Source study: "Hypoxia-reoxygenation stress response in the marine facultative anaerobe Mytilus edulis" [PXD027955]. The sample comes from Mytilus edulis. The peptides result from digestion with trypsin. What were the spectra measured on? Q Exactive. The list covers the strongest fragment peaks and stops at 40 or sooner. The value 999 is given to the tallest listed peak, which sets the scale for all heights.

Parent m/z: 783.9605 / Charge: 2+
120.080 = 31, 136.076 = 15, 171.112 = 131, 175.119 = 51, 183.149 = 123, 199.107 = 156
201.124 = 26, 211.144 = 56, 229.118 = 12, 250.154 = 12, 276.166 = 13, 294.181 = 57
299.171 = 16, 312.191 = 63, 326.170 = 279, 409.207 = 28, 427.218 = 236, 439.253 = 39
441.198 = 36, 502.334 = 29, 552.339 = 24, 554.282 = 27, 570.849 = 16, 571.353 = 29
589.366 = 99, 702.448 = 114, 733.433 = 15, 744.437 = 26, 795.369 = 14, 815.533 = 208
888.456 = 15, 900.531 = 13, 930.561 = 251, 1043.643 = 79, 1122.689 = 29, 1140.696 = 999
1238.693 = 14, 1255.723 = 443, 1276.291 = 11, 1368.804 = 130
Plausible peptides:
#1 TPIDPIDLLSLLTR - almost certain
Modifications: none
Elemental formula: C71H123N17O22
Error: +2.3 ppm
Share of listed intensity explained: 95%
Cleavages seen: 12 of 13
Protein match: PARP (MEDL_31155, A0A8S3S6V7)
Location: 1405-1418
Observed mass: 1565.906 Da
Assigned peaks:
120.080 = 31 <n/a>, 136.076 = 15 <n/a>, 171.112 = 131 <a2>, 175.119 = 51 <y1>, 183.149 = 123 <internal PI-CO>, 199.107 = 156 <b2>
201.124 = 26 <internal LS>, 211.144 = 56 <internal PI>, 229.118 = 12 <internal ID>, 250.154 = 12 <n/a>, 276.166 = 13 <y2>, 294.181 = 57 <b3-H2O>
299.171 = 16 <n/a>, 312.191 = 63 <b3>, 326.170 = 279 <internal PID>, 409.207 = 28 <b4-H2O>, 427.218 = 236 <b4>, 439.253 = 39 <internal IDPI>
441.198 = 36 <internal DPID>, 502.334 = 29 <y4>, 552.339 = 24 <internal PIDLL>, 554.282 = 27 <n/a>, 570.849 = 16 <y10^2+>, 571.353 = 29 <y5-H2O>
589.366 = 99 <y5>, 702.448 = 114 <y6>, 733.433 = 15 <y13^2+>, 744.437 = 26 <n/a>, 795.369 = 14 <n/a>, 815.533 = 208 <y7>
888.456 = 15 <n/a>, 900.531 = 13 <n/a>, 930.561 = 251 <y8>, 1043.643 = 79 <y9>, 1122.689 = 29 <y10-H2O>, 1140.696 = 999 <y10>
1238.693 = 14 <y11-NH3>, 1255.723 = 443 <y11>, 1276.291 = 11 <n/a>, 1368.804 = 130 <y12>